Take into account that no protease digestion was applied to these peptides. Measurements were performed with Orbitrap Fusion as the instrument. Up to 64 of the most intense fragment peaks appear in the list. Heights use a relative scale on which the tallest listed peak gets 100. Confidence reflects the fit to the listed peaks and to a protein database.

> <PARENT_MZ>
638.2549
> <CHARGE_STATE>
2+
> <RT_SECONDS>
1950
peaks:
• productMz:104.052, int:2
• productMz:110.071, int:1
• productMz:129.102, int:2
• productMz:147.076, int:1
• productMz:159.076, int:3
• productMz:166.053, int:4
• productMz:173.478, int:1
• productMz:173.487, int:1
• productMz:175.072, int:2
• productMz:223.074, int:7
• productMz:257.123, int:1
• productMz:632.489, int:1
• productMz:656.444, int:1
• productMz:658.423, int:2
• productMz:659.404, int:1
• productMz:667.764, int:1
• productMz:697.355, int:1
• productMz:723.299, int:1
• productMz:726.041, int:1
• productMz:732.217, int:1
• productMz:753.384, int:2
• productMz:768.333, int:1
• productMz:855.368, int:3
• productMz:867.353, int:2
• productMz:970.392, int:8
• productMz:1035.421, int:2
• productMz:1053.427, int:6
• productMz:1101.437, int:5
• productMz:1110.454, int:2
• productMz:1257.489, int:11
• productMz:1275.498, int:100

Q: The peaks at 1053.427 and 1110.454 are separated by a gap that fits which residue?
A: The gap is 57.027, which matches glycine (G), residue mass 57.021.

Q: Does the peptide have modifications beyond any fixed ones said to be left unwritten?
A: Yes: oxidation on M12.

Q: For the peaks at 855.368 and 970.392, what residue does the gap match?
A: Between the peaks lies a gap of 115.024, matching aspartate (D), for which the residue mass is 115.027.

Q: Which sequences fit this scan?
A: SSMDSKSSGWGM[Oxidation] (99%)

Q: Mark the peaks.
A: y1 at 166.053, y2 at 223.074, y7 at 768.333, y8 at 855.368, y9 at 970.392, y10 at 1101.437, b2 at 175.072, b7 at 723.299, b9 at 867.353, b10 at 1053.427, b11 at 1110.454, y2-CH4SO at 159.076, b10-H2O at 1035.421, a2 at 147.076, parent at 1275.498, Imm-M at 104.052

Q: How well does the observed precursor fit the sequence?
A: The computed m/z is 638.2526; the error is therefore +3.5 ppm.

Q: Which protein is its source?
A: TAR DNA-binding protein 43 (TARDBP, Q13148), residues 403 to 414.

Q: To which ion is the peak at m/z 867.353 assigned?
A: m/z 867.353, ion b9, the first 9 residues (SSMDSKSSG), charge 1+.